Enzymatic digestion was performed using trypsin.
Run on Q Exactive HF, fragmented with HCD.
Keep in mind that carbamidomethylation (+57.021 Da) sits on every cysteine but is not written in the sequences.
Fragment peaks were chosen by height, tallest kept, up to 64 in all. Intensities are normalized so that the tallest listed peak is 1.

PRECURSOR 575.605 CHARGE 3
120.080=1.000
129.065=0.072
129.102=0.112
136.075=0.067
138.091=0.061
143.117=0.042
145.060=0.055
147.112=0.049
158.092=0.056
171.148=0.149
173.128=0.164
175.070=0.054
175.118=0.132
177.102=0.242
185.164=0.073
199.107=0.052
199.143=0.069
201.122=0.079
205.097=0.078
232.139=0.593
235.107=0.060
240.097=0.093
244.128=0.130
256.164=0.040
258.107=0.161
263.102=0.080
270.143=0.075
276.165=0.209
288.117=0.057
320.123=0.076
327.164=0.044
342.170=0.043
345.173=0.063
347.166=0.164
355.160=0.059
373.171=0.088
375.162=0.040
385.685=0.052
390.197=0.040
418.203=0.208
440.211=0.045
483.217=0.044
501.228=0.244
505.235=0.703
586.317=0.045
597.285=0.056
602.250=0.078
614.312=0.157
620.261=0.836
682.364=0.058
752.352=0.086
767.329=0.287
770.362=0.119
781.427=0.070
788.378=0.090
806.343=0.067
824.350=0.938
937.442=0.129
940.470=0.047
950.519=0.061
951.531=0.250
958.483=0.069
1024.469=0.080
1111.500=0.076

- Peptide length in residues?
  Residue count: 17.

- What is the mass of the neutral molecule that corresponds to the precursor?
  Evaluating 3 × (m/z − 1.00728) gives 1723.793 Da.

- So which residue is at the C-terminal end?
  The residue is arginine (R).

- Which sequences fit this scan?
    SGVEQISSLGFDSADGR (prob. 0.99)

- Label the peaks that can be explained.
  Imm-F 120.080 | b(2) 145.060 | y(1)-NH3 158.092 | IS-CO internal 173.128 | SS internal 175.070 | y(1) 175.118 | GF-CO internal 177.102 | IS internal 201.122 | GF internal 205.097 | y(2) 232.139 | FD-CO internal 235.107 | EQ-H2O internal 240.097 | b(3) 244.128 | EQ internal 258.107 | FD internal 263.102 | GFD internal 320.123 | a(4) 345.173 | y(3) 347.166 | b(4)-H2O 355.160 | b(4) 373.171 | y(7)-H2O^2 375.162 | y(4) 418.203 | b(5)-H2O 483.217 | b(5) 501.228 | y(5) 505.235 | a(6) 586.317 | b(6)-NH3 597.285 | y(6)-H2O 602.250 | b(6) 614.312 | y(6) 620.261 | y(7) 767.329 | b(8)-H2O 770.362 | b(8) 788.378 | y(8)-H2O 806.343 | y(8) 824.350 | y(9) 937.442 | b(10)-H2O 940.470 | b(10) 958.483 | y(10) 1024.469 | y(11) 1111.500

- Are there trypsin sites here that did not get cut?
  No.

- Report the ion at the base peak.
  The signal at m/z 120.080 corresponds to Imm-F, namely the immonium ion of phenylalanine.